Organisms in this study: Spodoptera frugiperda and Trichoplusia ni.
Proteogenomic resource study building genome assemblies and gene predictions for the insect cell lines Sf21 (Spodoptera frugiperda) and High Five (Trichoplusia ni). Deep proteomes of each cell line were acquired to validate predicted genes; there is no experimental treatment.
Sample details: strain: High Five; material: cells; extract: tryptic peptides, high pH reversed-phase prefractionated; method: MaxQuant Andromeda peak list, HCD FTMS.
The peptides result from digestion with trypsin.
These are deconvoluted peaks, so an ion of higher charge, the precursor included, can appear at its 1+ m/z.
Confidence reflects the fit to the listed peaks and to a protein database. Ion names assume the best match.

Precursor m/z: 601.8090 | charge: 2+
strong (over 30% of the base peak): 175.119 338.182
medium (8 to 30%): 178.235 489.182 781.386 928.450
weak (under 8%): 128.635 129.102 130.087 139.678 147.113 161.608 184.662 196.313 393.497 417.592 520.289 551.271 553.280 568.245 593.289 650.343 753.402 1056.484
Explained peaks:
y1-18	129.102
y1-17	130.087
y1	147.113
b4	551.271
y4	553.280
parent-17^2+	593.289
b5	650.343
b6	781.386
b7	928.450
b8	1056.484
Sequences that fit:
  RQEHVMFQK (high)
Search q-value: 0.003 | Neutral mass: 1201.603 Da | Residues the ladder does not order: R1-H4